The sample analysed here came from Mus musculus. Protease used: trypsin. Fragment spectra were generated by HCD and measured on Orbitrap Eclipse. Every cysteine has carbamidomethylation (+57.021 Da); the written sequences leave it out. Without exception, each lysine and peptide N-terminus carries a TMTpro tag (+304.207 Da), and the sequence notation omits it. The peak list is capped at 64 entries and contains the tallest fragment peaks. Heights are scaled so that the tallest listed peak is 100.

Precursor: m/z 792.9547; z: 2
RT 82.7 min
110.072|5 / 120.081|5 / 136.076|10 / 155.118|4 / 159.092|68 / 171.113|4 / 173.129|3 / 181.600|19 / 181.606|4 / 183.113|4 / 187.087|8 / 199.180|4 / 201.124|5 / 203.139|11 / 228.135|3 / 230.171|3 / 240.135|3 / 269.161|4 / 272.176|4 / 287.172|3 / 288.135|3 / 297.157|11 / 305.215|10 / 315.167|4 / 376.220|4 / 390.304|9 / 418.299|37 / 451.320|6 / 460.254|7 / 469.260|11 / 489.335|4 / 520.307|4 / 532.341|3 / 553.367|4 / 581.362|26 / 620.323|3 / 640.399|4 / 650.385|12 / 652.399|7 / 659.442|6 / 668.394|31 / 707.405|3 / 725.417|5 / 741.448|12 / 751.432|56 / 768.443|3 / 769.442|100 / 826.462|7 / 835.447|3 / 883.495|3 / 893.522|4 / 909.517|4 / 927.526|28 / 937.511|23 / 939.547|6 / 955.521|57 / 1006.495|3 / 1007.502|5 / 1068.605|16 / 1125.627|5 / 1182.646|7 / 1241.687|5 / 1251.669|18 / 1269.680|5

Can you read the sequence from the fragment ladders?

The precursor has m/z 792.9547 and charge 2+, which gives a neutral mass of 1583.895 Da.

With a proton (1.007) as the starting point, the b ladder from the N-terminus reads:
b1 418.299: +417.292 = L/I with the terminal +304.21
b2 581.362: +163.063 = Y
b3 668.394: +87.032 = S
b4 769.442: +101.048 = T
b5 955.521: +186.079 = W
b6 1068.605: +113.084 = L/I
b7 1125.627: +57.022 = G
b8 1182.646: +57.019 = G
b9 1269.680: +87.034 = S
Gap from the last b ion to MH+ - H2O: 297.21 = residues not identified by this step

Combined: LYSTWLGGS[gap 297.21]. These steps give only the mass of each gap. I and L are not distinguished.

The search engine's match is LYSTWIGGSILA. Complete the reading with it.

The gap of 297.21 is ILA, calculated 297.205.
The peptide's calculated mass is 1583.888 Da.

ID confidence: 99%
Peak annotations: 203.139 y2; 418.299 b1; 581.362 b2; 668.394 b3; 769.442 b4; 955.521 b5; 1068.605 b6; 1125.627 b7; 1182.646 b8; 1269.680 b9; 650.385 b3-H2O; 751.432 b4-H2O; 937.511 b5-H2O; 1251.669 b9-H2O; 390.304 a1; 553.367 a2; 640.399 a3; 741.448 a4; 927.526 a5; 1241.687 a9; 171.113 internal-IG; 173.129 internal-SI-CO; 183.113 internal-SI-H2O; 201.124 internal-SI; 228.135 internal-IGG; 288.135 internal-TW; 315.167 internal-IGGS; 136.076 imm. Y; 159.092 imm. W; 305.215 tag ion